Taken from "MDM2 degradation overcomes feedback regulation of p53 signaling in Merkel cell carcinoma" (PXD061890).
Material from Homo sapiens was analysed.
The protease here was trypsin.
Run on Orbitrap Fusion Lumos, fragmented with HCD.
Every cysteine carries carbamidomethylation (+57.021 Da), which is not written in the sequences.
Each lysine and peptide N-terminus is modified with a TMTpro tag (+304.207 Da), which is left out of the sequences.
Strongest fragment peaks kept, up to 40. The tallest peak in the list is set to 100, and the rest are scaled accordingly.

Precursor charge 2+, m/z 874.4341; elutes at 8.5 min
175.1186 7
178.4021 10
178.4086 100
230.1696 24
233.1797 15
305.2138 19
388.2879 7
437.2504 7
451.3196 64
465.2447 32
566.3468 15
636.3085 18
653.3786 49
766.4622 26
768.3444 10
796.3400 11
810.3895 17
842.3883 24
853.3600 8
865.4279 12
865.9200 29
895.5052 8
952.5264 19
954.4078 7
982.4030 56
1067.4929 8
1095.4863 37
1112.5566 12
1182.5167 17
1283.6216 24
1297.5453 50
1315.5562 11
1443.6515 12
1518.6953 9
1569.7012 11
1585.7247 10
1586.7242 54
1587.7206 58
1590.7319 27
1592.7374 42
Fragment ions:
* 451.3196 = y1
* 566.3468 = y2
* 653.3786 = y3
* 766.4622 = y4
* 895.5052 = y5
* 952.5264 = y6
* 1112.5566 = y7
* 1283.6216 = y9
* 465.2447 = b1
* 636.3085 = b3
* 796.3400 = b4
* 853.3600 = b5
* 982.4030 = b6
* 1095.4863 = b7
* 1182.5167 = b8
* 1297.5453 = b9
* 437.2504 = a1
* 768.3444 = a4
* 954.4078 = a6
* 1067.4929 = a7
* 865.4279 = p-18(2+)
* 865.9200 = p-17(2+)
* 305.2138 = whole tag
Rank 1: CGNCGEISDK - 0.99
Matched intensity: 55%
Bond coverage: 8 of 9
From protein: CXXC motif containing zinc binding protein (CZIB, Q9NWV4)
Taxon: Homo sapiens
Precursor neutral mass: 1746.854 Da
Order not shown by the fragments: G2-N3